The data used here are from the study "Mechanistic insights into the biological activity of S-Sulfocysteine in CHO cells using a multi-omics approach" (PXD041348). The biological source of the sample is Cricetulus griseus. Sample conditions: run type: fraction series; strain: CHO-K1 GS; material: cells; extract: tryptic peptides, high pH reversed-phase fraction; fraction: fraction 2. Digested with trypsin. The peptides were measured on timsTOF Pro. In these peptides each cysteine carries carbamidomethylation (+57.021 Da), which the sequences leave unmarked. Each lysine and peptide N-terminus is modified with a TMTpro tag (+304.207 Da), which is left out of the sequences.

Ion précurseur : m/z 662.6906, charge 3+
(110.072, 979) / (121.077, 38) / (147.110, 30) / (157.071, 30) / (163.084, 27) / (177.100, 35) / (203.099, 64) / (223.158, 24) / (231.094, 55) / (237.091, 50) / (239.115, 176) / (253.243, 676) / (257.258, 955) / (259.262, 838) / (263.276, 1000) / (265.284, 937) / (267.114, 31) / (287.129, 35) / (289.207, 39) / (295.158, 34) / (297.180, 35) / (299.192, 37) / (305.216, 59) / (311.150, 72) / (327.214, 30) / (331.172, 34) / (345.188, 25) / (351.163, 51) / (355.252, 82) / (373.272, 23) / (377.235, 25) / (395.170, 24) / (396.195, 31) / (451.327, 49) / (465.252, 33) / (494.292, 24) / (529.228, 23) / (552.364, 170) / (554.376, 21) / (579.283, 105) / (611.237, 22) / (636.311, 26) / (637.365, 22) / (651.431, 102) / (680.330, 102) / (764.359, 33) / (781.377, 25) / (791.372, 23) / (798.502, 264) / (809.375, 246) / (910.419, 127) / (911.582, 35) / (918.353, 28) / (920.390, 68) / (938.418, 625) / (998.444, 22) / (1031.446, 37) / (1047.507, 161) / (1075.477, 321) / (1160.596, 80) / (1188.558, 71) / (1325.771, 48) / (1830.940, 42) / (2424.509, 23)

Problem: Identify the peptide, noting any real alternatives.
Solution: CNTEEHIFVTK
Probability: 99%
Other candidates: none

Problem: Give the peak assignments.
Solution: 110.072 [H immonium] | 938.418 [b5] | 1075.477 [b6] | 798.502 [y4] | 809.375 [b4] | 552.364 [y2] | 910.419 [a5] | 579.283 [b2] | 680.330 [b3] | 651.431 [y3] | 1188.558 [b7] | 911.582 [y5] | 781.377 [a4] | 529.228 [b6-H2O^2] | 791.372 [b4-H2O]